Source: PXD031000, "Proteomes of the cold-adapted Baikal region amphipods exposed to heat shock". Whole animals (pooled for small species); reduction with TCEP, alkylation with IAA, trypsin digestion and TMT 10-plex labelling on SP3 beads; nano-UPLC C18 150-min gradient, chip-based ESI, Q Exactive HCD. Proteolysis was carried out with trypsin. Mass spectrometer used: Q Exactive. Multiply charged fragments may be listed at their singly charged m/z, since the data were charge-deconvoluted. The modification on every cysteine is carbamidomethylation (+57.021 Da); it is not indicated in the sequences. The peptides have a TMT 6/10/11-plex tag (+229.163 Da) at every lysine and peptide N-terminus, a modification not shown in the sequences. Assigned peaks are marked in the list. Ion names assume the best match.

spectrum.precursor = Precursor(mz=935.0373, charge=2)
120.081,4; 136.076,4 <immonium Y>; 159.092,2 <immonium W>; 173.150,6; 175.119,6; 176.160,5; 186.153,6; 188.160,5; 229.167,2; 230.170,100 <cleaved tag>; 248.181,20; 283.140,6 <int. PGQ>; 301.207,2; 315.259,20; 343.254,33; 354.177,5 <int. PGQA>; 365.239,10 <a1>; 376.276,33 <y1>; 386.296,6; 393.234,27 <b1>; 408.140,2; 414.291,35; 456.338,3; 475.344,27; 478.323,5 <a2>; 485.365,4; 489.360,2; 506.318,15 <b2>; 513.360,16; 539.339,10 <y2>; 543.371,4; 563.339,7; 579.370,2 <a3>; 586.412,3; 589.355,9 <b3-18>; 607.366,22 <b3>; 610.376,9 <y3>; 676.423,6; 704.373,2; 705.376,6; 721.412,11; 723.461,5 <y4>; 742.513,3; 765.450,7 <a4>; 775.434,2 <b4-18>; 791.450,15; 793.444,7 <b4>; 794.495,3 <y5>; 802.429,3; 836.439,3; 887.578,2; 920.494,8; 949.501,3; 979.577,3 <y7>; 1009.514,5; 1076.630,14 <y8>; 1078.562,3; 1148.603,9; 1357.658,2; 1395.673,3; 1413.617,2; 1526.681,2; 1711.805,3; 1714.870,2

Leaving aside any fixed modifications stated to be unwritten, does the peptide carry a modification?
The answer is no.

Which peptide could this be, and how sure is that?
- YITWPGQALAYK: 0.99